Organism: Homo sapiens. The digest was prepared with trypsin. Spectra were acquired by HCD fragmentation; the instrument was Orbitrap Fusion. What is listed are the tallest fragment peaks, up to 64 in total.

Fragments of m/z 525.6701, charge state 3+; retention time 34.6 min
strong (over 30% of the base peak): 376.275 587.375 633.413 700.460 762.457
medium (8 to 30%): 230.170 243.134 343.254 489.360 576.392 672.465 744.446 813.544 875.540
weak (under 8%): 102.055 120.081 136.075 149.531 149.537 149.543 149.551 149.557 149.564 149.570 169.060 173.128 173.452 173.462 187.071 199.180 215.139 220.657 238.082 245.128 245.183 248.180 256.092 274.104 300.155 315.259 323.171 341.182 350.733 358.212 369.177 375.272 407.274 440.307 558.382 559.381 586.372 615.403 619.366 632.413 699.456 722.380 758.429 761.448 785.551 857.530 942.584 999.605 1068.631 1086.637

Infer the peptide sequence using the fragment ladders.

The precursor sits at m/z 525.6701 with charge 3+, so the neutral mass is 1573.988 Da.

Reading from the C-terminal end, the y series starts at water plus a proton (19.018):
y1 376.275: +357.257 = K(+229.16)
y2 489.360: +113.085 = L/I
y3 576.392: +87.032 = S
y4 633.413: +57.021 = G
y5 762.457: +129.044 = E
y6 875.540: +113.083 = L/I
Gap from the last y ion to MH+: 699.46 = a gap, left open

Beginning at a proton (1.007), read the b ions from the N-terminus:
b1 343.254: +342.247 = L/I with the terminal +229.16
b2 440.307: +97.053 = P
b3 587.375: +147.068 = F
b4 700.460: +113.085 = L/I
b5 813.544: +113.084 = L/I
b6 942.584: +129.040 = E
b7 999.605: +57.021 = G
b8 1086.637: +87.032 = S
Difference between MH+ less water and the last b ion: 470.35 = a gap that may be K(+229.16) + L/I (this step gives no order)

[TMT6plex]-IPFILEGSLK[TMT6plex], calculated mass 1573.985 Da, is the peptide that was matched. Note that the steps do not separate L from I.

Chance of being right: 99%
Ions assigned:
  376.275 y1
  489.360 y2
  245.183 y2^2
  576.392 y3
  633.413 y4
  762.457 y5
  875.540 y6
  343.254 b1
  440.307 b2
  587.375 b3
  700.460 b4
  813.544 b5
  942.584 b6
  999.605 b7
  1086.637 b8
  558.382 y3-H2O
  615.403 y4-H2O
  744.446 y5-H2O
  857.530 y6-H2O
  1068.631 b8-H2O
  315.259 a1
  559.381 a3
  672.465 a4
  785.551 a5
  169.060 int(EG-H2O)
  187.071 int(EG)
  215.139 int(LE-CO)
  243.134 int(LE)
  245.128 int(PF)
  256.092 int(EGS-H2O)
  274.104 int(EGS)
  300.155 int(LEG)
  358.212 int(PFI)
  102.055 E immonium
  120.081 F immonium
  230.170 intact tag